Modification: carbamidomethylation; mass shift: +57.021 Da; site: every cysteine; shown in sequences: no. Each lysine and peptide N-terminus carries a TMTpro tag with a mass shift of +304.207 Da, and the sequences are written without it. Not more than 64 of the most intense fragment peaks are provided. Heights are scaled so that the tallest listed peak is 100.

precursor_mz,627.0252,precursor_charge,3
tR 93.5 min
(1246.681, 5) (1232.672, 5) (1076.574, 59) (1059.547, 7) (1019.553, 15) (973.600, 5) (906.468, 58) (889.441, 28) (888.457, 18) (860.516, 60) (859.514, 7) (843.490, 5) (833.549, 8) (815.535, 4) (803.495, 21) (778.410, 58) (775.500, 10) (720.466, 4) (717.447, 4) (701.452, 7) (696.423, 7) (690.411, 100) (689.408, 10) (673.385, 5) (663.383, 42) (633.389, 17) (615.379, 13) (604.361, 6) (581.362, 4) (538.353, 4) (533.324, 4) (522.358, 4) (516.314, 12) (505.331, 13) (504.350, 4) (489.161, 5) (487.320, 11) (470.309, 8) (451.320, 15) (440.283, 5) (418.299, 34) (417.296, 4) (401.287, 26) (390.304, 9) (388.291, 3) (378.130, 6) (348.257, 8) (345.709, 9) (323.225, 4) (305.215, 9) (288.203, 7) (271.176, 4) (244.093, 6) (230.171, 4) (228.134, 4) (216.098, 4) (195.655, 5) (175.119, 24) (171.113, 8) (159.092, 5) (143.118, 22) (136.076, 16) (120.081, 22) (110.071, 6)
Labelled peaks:
y1: 175.12
y2: 288.20
y3: 401.29
y4: 516.31
y5: 663.38
y6: 778.41
y7: 906.47
y8: 1019.55
y9: 1076.57
y11: 1246.68
b1: 418.30
b2: 505.33
b3: 633.39
b4: 690.41
b5: 803.50
b6: 860.52
b7: 973.60
y2-NH3: 271.18
y7-H2O: 888.46
y7-NH3: 889.44
y9-NH3: 1059.55
b2-H2O: 487.32
b3-H2O: 615.38
b4-NH3: 673.39
b6-NH3: 843.49
a1: 390.30
a5: 775.50
int. GL-CO: 143.12
int. GL: 171.11
int. SQ: 216.10
int. GLG: 228.13
int. QD: 244.09
int. DFD: 378.13
immonium F: 120.08
cleaved tag: 305.22
Putative peptide: ISQGLGLQDFDLIR - 99%
Chemical formula: C78[13C]7H140N20[15N]2O25 | Calculated mass: 1878.0536 Da | Precursor error: +0.1 ppm | Explained intensity: 81% | Backbone bonds with an ion: 13 of 13 | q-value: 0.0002 | Source protein: Protein kinase C zeta type (Prkcz, P09217) | Taxon: Rattus norvegicus | Order taken from the database: none

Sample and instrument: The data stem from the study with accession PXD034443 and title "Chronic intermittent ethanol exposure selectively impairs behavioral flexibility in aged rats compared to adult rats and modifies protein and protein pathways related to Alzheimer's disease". Sample from Rattus norvegicus. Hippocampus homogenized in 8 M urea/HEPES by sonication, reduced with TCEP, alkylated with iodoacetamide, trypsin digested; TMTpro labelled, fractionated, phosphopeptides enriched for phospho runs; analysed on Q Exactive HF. Sample conditions: material: hippocampus; time: aged (70 weeks old at start); tmt mix: ethanol gavage and water gavage rats; fraction: 7. The peptides come from proteins digested with trypsin. Data acquired on Q Exactive HF.